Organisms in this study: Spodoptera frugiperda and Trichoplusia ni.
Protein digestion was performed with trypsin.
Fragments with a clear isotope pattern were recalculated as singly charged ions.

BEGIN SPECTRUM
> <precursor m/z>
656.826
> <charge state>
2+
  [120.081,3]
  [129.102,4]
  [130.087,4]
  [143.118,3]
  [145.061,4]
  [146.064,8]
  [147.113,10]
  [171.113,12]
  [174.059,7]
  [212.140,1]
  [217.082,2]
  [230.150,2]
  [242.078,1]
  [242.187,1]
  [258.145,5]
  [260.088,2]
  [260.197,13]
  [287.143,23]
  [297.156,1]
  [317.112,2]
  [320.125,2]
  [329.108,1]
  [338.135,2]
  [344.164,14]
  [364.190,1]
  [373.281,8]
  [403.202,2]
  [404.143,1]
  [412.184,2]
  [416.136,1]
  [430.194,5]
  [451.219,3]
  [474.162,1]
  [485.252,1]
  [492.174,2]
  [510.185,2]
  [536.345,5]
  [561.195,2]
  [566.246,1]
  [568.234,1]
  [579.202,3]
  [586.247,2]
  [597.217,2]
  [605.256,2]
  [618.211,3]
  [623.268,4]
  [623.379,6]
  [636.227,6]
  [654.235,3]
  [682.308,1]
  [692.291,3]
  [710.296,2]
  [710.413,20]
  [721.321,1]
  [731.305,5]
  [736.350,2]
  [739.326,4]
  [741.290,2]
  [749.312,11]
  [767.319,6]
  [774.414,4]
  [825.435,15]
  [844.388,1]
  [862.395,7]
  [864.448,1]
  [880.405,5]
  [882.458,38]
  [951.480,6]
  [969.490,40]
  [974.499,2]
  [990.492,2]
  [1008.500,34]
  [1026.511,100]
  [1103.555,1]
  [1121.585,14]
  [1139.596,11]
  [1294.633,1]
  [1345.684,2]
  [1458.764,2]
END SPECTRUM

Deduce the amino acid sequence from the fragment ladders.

The neutral mass is 1311.637 Da for the 2+ precursor at m/z 656.826.

The y series goes from the C-terminus, and its starting value is water plus a proton (19.018):
y1 147.113: +128.095 = K
y2 260.197: +113.084 = L/I
y3 373.281: +113.084 = L/I
y4 536.345: +163.064 = Y
y5 623.379: +87.034 = S
y6 710.413: +87.034 = S
y7 825.435: +115.022 = D
y8 882.458: +57.023 = G
y9 969.490: +87.032 = S
y10 1026.511: +57.021 = G
y11 1139.596: +113.085 = L/I
Remainder from the last y ion to MH+: 173.05 = M with the terminal +42.01

The b series is read from the N-terminus and starts from a proton (1.007):
b1 174.059: +173.052 = M with the terminal +42.01
b2 287.143: +113.084 = L/I
b3 344.164: +57.021 = G

Matched to [Acetyl]-MLGSGDSSYIIK, 1311.638 Da calc. The steps do not tell L from I, so the letters chosen there are not shown by the ladders.

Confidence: 99%
Peak labels:
ion	m/z
y1-H2O	129.102
y1-NH3	130.087
internal LG-CO	143.118
internal GS	145.061
a1	146.064
y1	147.113
internal LG	171.113
b1	174.059
internal SGD-H2O	242.078
y2-H2O	242.187
internal LGS	258.145
internal SGD	260.088
y2	260.197
b2	287.143
internal GSGD	317.112
internal SSY-H2O	320.125
internal SSY	338.135
b3	344.164
internal SYI	364.190
y3	373.281
internal SSYI	451.219
y9²⁺	485.252
y4	536.345
y5	623.379
y6	710.413
y7	825.435
y8-H2O	864.448
y8	882.458
y9-H2O	951.480
y9	969.490
y10-H2O	1008.500
y10	1026.511
y11-H2O	1121.585
y11	1139.596